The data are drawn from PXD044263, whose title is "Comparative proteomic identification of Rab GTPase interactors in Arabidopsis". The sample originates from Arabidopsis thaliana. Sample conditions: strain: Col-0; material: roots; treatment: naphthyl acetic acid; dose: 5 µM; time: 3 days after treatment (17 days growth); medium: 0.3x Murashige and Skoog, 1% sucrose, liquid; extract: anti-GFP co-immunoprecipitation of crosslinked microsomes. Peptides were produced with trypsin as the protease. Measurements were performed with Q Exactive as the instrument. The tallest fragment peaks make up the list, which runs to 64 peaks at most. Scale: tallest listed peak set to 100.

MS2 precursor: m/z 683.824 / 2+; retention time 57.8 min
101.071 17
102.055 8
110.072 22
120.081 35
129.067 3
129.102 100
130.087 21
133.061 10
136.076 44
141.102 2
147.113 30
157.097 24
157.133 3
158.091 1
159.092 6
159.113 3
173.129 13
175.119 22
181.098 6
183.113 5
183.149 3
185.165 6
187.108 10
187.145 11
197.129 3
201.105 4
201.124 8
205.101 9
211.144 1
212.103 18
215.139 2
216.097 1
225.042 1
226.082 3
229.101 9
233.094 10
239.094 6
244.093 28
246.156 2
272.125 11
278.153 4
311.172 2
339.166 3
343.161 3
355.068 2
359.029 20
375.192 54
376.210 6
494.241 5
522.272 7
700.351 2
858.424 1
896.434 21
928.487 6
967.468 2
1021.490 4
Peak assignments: y1 +K 147.113, y2 +M 278.153, y4 +FP 522.272, y7 +PNY 896.434, y8 +A 967.468, b2 +GV 157.097, b3 +D 272.125, y1-NH3 130.087, a2 129.102, PM-CO internal 201.105, PN internal 212.103, DQ-CO internal 216.097, PM internal 229.101, DQ internal 244.093, VDQ internal 343.161, Imm-Q 101.071, Imm-F 120.081, Imm-Y 136.076
Ranking:
* GVDQAPNYFPMK | very high, 99%
Mods: none; Chemical formula: C62H91N15O18S; Theoretical neutral mass: 1365.6387 Da; Bond coverage: 7 of 11; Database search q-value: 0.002; Stretches of unproven order: G1-V2, P6-Y8, F9-P10